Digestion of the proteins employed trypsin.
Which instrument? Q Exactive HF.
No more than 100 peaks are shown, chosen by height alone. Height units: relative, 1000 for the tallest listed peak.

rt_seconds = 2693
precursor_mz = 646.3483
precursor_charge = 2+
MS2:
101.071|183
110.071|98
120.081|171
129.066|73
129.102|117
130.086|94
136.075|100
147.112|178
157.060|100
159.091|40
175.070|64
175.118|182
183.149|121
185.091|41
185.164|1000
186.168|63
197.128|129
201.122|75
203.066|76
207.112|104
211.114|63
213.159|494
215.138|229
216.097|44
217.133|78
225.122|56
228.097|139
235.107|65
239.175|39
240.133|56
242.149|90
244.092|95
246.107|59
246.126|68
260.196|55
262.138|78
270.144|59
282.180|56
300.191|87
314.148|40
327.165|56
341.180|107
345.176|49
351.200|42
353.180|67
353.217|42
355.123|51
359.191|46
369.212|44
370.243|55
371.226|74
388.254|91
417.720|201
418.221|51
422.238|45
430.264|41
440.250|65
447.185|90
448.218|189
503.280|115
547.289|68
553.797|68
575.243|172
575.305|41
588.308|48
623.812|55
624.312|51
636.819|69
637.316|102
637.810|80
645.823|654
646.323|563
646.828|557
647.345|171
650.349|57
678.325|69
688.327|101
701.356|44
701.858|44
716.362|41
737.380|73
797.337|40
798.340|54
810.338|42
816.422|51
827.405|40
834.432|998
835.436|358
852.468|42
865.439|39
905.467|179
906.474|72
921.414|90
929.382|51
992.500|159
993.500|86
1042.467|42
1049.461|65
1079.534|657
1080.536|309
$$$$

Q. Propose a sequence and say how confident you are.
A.
#1 VLSSAPSFDQIK | 0.99

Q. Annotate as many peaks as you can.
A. 185.164 (a2); 834.432 (y7); 1079.534 (y10); 213.159 (b2); 835.436 (y7 isotope); 1080.536 (y10 isotope); 417.720 (y7++); 101.071 (immonium Q); 905.467 (y8); 147.112 (y1); 575.243 (internal-PSFDQ); 120.081 (immonium F); 992.500 (y9); 228.097 (internal-SSA-H2O); 129.102 (y1-H2O); 503.280 (y4); 207.112 (internal-SF-CO); 688.327 (internal-PSFDQI); 157.060 (internal-SS-H2O); 244.092 (internal-DQ); 130.086 (y1-NH3); 388.254 (y3); 447.185 (internal-PSFD); 242.149 (internal-QI); 300.191 (b3); 993.500 (y9 isotope); 201.122 (internal-LS); 371.226 (y3-NH3); 737.380 (y6); 906.474 (y8 isotope); 440.250 (b5-H2O); 235.107 (internal-SF); 175.070 (internal-SS); 186.168 (a2 isotope); 246.107 (internal-SSA); 650.349 (y5); 282.180 (b3-H2O); 370.243 (y3-H2O); 260.196 (y2); 816.422 (y7-H2O); 418.221 (y7++ isotope); 359.191 (internal-LSSA); 369.212 (b4-H2O); 216.097 (internal-DQ-CO); 185.091 (internal-PS)